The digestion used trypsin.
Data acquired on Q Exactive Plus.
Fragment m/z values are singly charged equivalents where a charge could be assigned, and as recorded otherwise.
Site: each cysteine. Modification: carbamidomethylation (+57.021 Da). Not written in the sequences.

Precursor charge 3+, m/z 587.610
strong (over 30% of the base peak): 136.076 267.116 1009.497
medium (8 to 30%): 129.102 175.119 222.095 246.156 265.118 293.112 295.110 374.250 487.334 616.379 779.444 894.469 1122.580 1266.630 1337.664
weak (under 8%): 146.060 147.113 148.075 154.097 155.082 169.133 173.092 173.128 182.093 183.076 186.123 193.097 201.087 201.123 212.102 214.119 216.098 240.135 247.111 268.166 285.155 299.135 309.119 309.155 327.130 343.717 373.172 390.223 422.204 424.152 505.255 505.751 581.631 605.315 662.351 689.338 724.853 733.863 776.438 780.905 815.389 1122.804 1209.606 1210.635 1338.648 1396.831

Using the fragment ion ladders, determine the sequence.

The precursor ion at m/z 587.610 carries charge 3+, so its neutral mass is 1759.808 Da.

We read the y series from the C-terminus, starting from water plus a proton (19.018):
y1 175.119: +156.101 = R
y2 246.156: +71.037 = A
y3 374.250: +128.094 = K
y4 487.334: +113.084 = L/I
y5 616.379: +129.045 = E
y6 779.444: +163.065 = Y
y7 894.469: +115.025 = D
y8 1009.497: +115.028 = D
y9 1122.580: +113.083 = L/I
y10 1209.606: +87.026 = S
y11 1266.630: +57.024 = G
y12 1337.664: +71.034 = A
Mass difference, last y ion to MH+: 423.15 = a gap (residues unknown)

The b ions, taken from the N-terminus, build up from a proton (1.007):
b2 295.110: +294.103 = a gap that may be F + M(+15.99), or M + Y (this step gives no order)
b3 424.152: +129.042 = E

From these steps alone: [294.103 Da]EAGSLDDYELKAR. L = Leu or Ile.

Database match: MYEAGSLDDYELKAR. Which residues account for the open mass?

MY weighs 294.104, for the gap of 294.103.
Total: 1759.809 Da calculated, 1759.808 Da from the precursor.

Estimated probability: 99%
Peak identities: 136.076 [imm Y], 173.092 [int EA-CO], 173.128 [int SL-CO], 175.119 [y1], 183.076 [int EA-H2O], 201.087 [int EA], 201.123 [int SL], 216.098 [int AGS], 246.156 [y2], 265.118 [int YE-CO], 267.116 [a2], 293.112 [int YE], 295.110 [b2], 373.172 [int GSLD], 374.250 [y3], 390.223 [y6^2], 424.152 [b3], 487.334 [y4], 505.255 [y8^2], 605.315 [y10^2], 616.379 [y5], 724.853 [y13-H2O^2], 733.863 [y13^2], 779.444 [y6], 815.389 [y14^2], 894.469 [y7], 1009.497 [y8], 1122.580 [y9], 1209.606 [y10], 1266.630 [y11], 1337.664 [y12]